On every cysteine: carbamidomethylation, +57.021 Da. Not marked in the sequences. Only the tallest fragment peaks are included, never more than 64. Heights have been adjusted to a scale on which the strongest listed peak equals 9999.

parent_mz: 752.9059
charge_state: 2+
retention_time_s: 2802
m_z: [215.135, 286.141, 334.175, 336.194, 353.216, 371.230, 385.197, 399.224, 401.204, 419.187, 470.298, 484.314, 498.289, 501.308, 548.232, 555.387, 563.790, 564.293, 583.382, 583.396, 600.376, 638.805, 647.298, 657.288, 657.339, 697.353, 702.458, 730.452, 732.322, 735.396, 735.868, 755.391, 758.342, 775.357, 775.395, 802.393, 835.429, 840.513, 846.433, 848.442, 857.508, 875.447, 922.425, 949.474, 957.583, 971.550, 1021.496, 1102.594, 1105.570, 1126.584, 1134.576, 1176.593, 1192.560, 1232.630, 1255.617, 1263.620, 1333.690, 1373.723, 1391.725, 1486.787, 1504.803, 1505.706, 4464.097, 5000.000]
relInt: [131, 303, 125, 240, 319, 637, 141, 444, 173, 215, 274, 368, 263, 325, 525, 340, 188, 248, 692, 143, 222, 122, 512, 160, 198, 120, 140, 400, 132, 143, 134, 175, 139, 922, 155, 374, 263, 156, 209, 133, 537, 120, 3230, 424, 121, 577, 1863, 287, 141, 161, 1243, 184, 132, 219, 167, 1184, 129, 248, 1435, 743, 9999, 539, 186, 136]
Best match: LKELVFQVEEDR
Reliability: very strong
Molecular formula: C67H109N17O22
Theoretical neutral mass: 1503.7933 Da
Share of listed intensity explained: 72%
Cleavages seen: 9 of 11
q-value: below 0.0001
Peak identities:
m/z 353.22: b3-H2O
m/z 371.23: b3
m/z 419.19: y3
m/z 470.30: KELV internal
m/z 484.31: b4
m/z 548.23: y4
m/z 555.39: a5
m/z 583.38: b5
m/z 647.30: y5
m/z 657.34: b11-NH3^2+
m/z 702.46: a6
m/z 730.45: b6
m/z 758.34: y6-NH3
m/z 775.36: y6
m/z 922.43: y7
m/z 957.58: b8
m/z 1021.50: y8
m/z 1134.58: y9
m/z 1263.62: y10
m/z 1373.72: y11-H2O
m/z 1391.73: y11
m/z 1504.80: precursor

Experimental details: The sample comes from Adineta vaga. Sample details: material: whole animal soluble protein extract. For digestion, trypsin was used. The spectra were recorded on timsTOF Pro.